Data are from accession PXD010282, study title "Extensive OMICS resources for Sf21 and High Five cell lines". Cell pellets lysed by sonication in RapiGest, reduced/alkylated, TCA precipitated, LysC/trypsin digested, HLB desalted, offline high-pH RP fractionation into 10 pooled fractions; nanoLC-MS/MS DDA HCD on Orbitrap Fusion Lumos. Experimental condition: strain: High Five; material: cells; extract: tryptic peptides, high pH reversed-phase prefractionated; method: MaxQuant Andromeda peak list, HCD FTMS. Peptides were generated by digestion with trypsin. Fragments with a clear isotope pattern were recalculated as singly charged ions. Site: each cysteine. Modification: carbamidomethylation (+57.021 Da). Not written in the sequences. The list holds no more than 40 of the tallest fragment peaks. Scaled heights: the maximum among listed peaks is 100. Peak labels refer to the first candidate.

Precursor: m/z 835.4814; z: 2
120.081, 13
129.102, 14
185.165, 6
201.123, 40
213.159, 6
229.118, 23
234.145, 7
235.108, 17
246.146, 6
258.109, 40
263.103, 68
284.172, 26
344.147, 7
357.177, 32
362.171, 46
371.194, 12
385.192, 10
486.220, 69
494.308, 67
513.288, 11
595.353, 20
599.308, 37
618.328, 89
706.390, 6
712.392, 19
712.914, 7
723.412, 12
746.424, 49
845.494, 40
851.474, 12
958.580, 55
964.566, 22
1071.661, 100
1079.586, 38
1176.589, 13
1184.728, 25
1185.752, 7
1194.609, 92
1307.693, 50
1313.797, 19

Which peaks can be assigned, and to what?
234.145 → y2
618.328 → y6
746.424 → y7
845.494 → y8
958.580 → y9
1071.661 → y10
1184.728 → y11
1313.797 → y12
229.118 → b2
357.177 → b3
486.220 → b4
599.308 → b5
712.392 → b6
129.102 → y1-H2O
712.914 → y13-NH3 2+
201.123 → a2
185.165 → internal LV-CO
213.159 → internal LV
258.109 → internal QE
371.194 → internal IQE
385.192 → internal PMGV

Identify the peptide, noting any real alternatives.
DIQEIILVKPMGVSK (99%)